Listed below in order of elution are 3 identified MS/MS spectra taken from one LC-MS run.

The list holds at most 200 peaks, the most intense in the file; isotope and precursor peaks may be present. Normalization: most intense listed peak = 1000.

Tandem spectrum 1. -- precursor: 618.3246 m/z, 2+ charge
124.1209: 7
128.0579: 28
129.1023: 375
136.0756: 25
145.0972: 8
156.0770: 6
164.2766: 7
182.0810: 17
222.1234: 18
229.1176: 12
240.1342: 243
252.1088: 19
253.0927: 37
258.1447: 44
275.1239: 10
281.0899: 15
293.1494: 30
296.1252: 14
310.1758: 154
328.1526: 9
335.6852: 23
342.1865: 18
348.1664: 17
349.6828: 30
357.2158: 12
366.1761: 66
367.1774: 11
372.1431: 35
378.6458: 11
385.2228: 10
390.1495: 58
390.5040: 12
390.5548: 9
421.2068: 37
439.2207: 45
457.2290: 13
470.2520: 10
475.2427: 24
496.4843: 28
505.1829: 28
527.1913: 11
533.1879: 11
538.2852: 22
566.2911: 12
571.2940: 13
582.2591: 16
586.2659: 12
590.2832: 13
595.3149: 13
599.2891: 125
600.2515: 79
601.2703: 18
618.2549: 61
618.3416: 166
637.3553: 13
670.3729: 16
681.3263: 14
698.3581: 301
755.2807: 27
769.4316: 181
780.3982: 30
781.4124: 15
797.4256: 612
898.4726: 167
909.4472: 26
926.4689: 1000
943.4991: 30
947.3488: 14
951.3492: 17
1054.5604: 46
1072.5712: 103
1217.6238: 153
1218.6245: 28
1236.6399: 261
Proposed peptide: NARQEVVEKY
ID confidence: very strong
Could also be: nothing close
Modified residues: none; Chemical formula: C53H86N16O18; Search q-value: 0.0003; Protein's organism: Homo sapiens
Explained peaks: 136.0756 imm Y, 182.0810 y1, 229.1176 internal-EV, 240.1342 internal-EK-H2O, 258.1447 internal-EK, 293.1494 y2-NH3, 310.1758 y2, 342.1865 b3, 349.6828 b6++, 357.2158 internal-VEK, 421.2068 y3-H2O, 439.2207 y3, 457.2290 internal-EVVE, 538.2852 y4, 571.2940 a5, 582.2591 b5-NH3, 599.2891 b5, 637.3553 y5, 681.3263 b6-NH3, 698.3581 b6, 769.4316 a7, 780.3982 b7-NH3, 797.4256 b7, 898.4726 a8, 909.4472 b8-NH3, 926.4689 b8, 1054.5604 b9

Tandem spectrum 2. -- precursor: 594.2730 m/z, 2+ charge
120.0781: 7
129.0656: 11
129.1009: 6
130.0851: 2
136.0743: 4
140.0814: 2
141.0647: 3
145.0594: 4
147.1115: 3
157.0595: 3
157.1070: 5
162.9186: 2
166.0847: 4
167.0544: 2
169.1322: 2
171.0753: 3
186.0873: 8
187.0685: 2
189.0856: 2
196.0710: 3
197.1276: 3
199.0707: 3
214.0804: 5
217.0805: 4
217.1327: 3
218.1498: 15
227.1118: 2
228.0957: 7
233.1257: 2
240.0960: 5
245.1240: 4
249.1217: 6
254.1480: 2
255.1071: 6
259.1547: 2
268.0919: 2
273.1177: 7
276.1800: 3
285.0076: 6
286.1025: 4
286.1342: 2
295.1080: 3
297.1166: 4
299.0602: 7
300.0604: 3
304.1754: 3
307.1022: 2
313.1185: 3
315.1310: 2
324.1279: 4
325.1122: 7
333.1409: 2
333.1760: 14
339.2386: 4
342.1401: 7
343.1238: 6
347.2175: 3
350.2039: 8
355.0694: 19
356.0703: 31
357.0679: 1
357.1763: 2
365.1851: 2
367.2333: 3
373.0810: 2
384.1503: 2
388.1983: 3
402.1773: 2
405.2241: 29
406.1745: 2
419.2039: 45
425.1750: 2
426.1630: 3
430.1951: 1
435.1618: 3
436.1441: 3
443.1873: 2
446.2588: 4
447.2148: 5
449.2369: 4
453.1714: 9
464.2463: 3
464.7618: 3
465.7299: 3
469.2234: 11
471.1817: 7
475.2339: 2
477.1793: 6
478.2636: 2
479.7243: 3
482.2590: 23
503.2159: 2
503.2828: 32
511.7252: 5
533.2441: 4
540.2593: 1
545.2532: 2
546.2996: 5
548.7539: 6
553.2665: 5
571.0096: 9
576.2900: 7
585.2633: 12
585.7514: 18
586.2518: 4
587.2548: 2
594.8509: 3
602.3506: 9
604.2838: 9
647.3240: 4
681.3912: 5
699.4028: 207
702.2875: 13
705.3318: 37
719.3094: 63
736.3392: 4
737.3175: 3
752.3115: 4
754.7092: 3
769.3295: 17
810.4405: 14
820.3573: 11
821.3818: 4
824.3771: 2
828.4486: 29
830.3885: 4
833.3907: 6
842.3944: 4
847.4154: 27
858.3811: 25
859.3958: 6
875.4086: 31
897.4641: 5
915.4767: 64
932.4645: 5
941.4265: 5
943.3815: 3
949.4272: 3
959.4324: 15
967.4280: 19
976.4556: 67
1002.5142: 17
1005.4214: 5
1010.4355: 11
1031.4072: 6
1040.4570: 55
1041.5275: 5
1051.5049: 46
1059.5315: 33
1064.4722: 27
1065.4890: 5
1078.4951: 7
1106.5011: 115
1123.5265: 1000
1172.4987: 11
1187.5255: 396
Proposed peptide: RFDNADRM[+15.9949]F
ID confidence: strong
Could also be: nothing close
Modified residues: oxidation on M8; Chemical formula: C50H74N16O16S; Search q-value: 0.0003; Protein's organism: Homo sapiens
Explained peaks: 166.0847 y1, 249.1217 y2-CH4SO, 276.1800 a2, 304.1754 b2, 313.1185 y2, 402.1773 b3-NH3, 405.2241 y3-CH4SO, 419.2039 b3, 469.2234 y3, 503.2159 b8-NH3++, 511.7252 b8++, 533.2441 b4, 576.2900 a5, 585.2633 precursor-H2O++, 585.7514 precursor-NH3++, 586.2518 precursor-NH3++ iso1, 604.2838 b5, 702.2875 b6-NH3, 705.3318 y6-CH4SO, 719.3094 b6, 769.3295 y6, 820.3573 y7-CH4SO, 847.4154 a7, 858.3811 b7-NH3, 875.4086 b7, 967.4280 y8-CH4SO, 1005.4214 b8-NH3, 1187.5255 precursor

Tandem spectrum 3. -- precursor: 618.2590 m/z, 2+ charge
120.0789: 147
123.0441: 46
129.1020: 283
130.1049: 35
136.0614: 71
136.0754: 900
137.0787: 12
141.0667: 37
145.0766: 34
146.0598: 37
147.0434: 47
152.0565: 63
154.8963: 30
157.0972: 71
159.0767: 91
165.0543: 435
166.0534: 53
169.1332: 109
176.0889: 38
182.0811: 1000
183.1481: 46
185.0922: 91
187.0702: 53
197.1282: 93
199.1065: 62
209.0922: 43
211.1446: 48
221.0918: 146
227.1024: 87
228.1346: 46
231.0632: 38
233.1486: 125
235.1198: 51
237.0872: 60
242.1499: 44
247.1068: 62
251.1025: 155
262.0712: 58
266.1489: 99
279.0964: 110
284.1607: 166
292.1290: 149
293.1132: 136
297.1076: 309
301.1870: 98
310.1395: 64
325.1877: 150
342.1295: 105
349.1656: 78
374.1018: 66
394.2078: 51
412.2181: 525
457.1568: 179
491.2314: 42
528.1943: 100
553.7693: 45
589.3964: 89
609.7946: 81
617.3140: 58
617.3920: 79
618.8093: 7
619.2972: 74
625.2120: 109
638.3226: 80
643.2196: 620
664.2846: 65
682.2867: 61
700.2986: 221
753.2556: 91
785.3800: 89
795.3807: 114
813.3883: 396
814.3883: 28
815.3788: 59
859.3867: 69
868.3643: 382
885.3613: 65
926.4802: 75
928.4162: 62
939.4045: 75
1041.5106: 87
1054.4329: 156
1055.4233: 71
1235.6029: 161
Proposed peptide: SPVQPEDDADY
ID confidence: very strong
Could also be: nothing close
Modified residues: none; Chemical formula: C52H74N12O23; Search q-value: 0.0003; Protein's organism: Homo sapiens
Explained peaks: 136.0754 imm Y, 137.0787 imm Y iso1, 157.0972 a2, 182.0811 y1, 185.0922 b2, 266.1489 b3-H2O, 279.0964 y2-H2O, 284.1607 b3, 297.1076 y2, 325.1877 internal-PVQ, 342.1295 internal-PED, 394.2078 b4-H2O, 412.2181 b4, 457.1568 internal-PEDD, 528.1943 internal-PEDDA, 643.2196 internal-PEDDAD, 868.3643 b8, 939.4045 b9, 1054.4329 b10

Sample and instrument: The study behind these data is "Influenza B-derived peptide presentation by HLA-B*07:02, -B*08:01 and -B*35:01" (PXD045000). The sample is from Homo sapiens. Enzyme field: none; sample not digested. Instrument used: Q Exactive.